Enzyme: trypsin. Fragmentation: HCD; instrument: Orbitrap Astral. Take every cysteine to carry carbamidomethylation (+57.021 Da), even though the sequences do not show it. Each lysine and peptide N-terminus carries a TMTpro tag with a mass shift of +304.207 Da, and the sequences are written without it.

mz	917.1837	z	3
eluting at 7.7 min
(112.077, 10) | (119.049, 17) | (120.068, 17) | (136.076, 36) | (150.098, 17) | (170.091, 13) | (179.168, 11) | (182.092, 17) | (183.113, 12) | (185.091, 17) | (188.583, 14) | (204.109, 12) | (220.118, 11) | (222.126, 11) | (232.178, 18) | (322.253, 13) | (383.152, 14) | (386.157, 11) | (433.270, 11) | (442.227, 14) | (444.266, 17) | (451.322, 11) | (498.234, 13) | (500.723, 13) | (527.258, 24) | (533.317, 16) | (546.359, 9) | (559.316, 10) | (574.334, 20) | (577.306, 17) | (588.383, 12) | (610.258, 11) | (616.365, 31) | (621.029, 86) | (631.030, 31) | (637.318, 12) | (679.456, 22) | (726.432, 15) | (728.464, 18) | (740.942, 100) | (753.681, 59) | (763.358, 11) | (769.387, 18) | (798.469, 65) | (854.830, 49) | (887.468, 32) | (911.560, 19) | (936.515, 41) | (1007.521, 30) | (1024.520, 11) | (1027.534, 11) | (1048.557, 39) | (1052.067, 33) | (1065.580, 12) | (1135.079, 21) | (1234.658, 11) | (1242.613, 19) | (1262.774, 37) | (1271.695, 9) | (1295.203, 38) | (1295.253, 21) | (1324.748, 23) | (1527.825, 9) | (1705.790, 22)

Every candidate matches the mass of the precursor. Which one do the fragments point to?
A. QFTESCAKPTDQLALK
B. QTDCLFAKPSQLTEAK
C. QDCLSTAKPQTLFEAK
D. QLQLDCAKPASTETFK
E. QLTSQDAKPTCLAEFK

E, that is, QLTSQDAKPTCLAEFK. The counts of b and y ions that match are 2 for A, 2 for B, 4 for C, 3 for D and 8 for E.

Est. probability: 0.98
Fragment assignments:
433.270 → b1
451.322 → y1
546.359 → b2
740.942 → b8 2+
798.469 → y4
911.560 → y5
1048.557 → b7
1052.067 → y13 2+